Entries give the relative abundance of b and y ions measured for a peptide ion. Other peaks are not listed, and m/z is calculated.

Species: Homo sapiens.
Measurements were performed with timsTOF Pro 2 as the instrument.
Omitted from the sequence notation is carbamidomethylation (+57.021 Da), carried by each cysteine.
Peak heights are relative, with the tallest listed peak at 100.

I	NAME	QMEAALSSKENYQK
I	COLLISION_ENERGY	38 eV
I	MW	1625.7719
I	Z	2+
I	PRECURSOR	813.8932
mass=260.11;height=70 (b2)
mass=389.15;height=43 (b3)
mass=460.19;height=44 (b4)
mass=531.22;height=54 (b5)
mass=552.28;height=25 (y4)
mass=644.31;height=45 (b6)
mass=681.32;height=9 (y5)
mass=896.45;height=45 (y7)
mass=983.48;height=100 (y8)
mass=1075.51;height=48 (b10)
mass=1096.56;height=42 (y9)
mass=1167.60;height=23 (y10)
mass=1189.55;height=53 (b11)
mass=1238.64;height=50 (y11)
mass=1367.68;height=20 (y12)
mass=1498.72;height=9 (y13)

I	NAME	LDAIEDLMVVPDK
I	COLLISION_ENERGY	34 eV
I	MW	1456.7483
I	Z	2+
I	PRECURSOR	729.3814
mass=229.12;height=31 (b2)
mass=262.14;height=36 (y2)
mass=300.16;height=80 (b3)
mass=359.19;height=100 (y3)
mass=413.24;height=36 (b4)
mass=458.26;height=66 (y4)
mass=542.28;height=48 (b5)
mass=557.33;height=56 (y5)
mass=657.31;height=65 (b6)
mass=688.37;height=75 (y6)
mass=770.39;height=26 (b7)
mass=801.45;height=32 (y7)
mass=901.43;height=18 (b8)
mass=916.48;height=75 (y8)
mass=1000.50;height=25 (b9)
mass=1045.52;height=90 (y9)
mass=1099.57;height=61 (b10)
mass=1158.61;height=51 (y10)
mass=1229.64;height=40 (y11)
mass=1344.67;height=16 (y12)

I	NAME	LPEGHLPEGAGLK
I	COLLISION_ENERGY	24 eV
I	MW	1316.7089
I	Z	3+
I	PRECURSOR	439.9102
mass=336.19;height=26 (y7++)
mass=388.26;height=13 (y4)
mass=397.21;height=10 (b4)
mass=437.23;height=10 (b8++)
mass=445.28;height=9 (y5)
mass=461.26;height=10 (y9++)
mass=489.77;height=29 (y10++)
mass=501.26;height=2 (b10++)
mass=534.27;height=13 (b5)
mass=554.29;height=24 (y11++)
mass=574.32;height=13 (y6)
mass=586.31;height=18 (b12++)
mass=602.82;height=100 (y12++)
mass=647.35;height=7 (b6)
mass=671.37;height=43 (y7)
mass=784.46;height=18 (y8)
mass=978.54;height=18 (y10)
mass=1058.53;height=18 (b11)
mass=1107.58;height=2 (y11)

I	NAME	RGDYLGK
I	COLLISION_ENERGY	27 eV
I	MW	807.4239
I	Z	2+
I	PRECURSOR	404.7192
mass=204.13;height=8 (y2)
mass=317.22;height=6 (y3)
mass=329.16;height=32 (b3)
mass=480.28;height=9 (y4)
mass=492.22;height=100 (b4)
mass=595.31;height=5 (y5)
mass=605.30;height=38 (b5)
mass=652.33;height=3 (y6)
mass=662.33;height=40 (b6)

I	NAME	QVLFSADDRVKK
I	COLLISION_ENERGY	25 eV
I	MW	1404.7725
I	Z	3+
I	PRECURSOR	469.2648
mass=228.13;height=2 (b2)
mass=275.21;height=4 (y2)
mass=323.21;height=12 (y5++)
mass=341.22;height=11 (b3)
mass=374.28;height=5 (y3)
mass=416.24;height=21 (y7++)
mass=459.75;height=13 (y8++)
mass=516.76;height=17 (b9++)
mass=530.38;height=10 (y4)
mass=533.29;height=100 (y9++)
mass=566.29;height=12 (b10++)
mass=589.83;height=35 (y10++)
mass=630.34;height=10 (b11++)
mass=639.36;height=15 (y11++)
mass=645.40;height=2 (y5)
mass=760.43;height=8 (y6)
mass=761.38;height=4 (b7)
mass=831.47;height=8 (y7)
mass=876.41;height=6 (b8)
mass=918.50;height=7 (y8)
mass=1032.51;height=2 (b9)
mass=1065.57;height=8 (y9)

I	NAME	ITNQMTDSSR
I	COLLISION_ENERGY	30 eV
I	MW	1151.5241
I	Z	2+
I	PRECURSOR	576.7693
mass=215.14;height=51 (b2)
mass=262.15;height=48 (y2)
mass=349.18;height=40 (y3)
mass=457.24;height=6 (b4)
mass=464.21;height=47 (y4)
mass=565.26;height=80 (y5)
mass=696.30;height=66 (y6)
mass=824.36;height=64 (y7)
mass=891.39;height=18 (b8)
mass=938.40;height=100 (y8)
mass=1039.45;height=31 (y9)

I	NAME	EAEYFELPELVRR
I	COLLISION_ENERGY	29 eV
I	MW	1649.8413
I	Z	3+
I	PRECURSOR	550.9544
mass=201.09;height=25 (b2)
mass=330.13;height=29 (b3)
mass=385.24;height=76 (y6++)
mass=441.78;height=100 (y7++)
mass=493.19;height=19 (b4)
mass=506.30;height=64 (y8++)
mass=543.37;height=14 (y4)
mass=579.84;height=82 (y9++)
mass=640.26;height=15 (b5)
mass=661.37;height=38 (y10++)
mass=672.42;height=35 (y5)
mass=725.89;height=88 (y11++)
mass=761.41;height=19 (y12++)
mass=769.47;height=10 (y6)
mass=882.55;height=8 (y7)
mass=1011.59;height=7 (y8)